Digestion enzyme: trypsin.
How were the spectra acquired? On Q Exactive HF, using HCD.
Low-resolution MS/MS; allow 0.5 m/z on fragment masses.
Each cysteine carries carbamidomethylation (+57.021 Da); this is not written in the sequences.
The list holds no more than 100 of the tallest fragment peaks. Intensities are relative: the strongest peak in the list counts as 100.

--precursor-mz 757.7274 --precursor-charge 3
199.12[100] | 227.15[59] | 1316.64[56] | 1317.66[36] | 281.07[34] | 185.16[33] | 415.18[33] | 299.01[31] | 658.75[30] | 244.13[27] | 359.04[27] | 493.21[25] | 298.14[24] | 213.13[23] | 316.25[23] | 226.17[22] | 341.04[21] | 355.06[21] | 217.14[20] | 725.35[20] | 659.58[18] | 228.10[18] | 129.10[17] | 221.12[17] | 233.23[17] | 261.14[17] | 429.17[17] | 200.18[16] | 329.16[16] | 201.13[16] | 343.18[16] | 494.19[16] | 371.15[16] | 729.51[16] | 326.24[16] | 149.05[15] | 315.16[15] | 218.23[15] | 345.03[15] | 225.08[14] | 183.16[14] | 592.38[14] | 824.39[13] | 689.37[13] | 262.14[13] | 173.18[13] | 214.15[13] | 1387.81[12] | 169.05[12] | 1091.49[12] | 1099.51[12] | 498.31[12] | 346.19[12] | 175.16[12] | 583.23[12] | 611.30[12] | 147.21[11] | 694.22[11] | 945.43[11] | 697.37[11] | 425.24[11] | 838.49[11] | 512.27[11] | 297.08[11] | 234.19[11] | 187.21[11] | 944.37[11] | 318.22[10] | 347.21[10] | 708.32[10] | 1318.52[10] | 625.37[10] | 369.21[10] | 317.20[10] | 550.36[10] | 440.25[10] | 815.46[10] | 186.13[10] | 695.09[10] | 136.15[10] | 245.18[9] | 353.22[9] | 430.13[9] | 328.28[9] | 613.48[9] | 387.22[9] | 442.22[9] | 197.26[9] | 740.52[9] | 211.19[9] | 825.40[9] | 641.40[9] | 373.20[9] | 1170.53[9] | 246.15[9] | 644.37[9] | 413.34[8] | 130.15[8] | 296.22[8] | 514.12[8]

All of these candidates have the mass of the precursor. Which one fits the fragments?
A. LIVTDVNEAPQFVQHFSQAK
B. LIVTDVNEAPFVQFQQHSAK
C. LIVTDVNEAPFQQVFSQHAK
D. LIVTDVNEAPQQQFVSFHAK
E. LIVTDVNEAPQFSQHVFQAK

E fits best.

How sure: confident
Identified fragments: 129.10 -> y1-H2O, 147.21 -> y1, 199.12 -> a2, 227.15 -> b2, 298.14 -> a3, 326.24 -> b3, 329.16 -> y3-NH3, 493.21 -> y4, 592.38 -> y5, 641.40 -> b6, 658.75 -> y11^2, 729.51 -> y6, 944.37 -> y8, 1091.49 -> y9, 1316.64 -> y11, 1317.66 -> y11 isotope, 1387.81 -> y12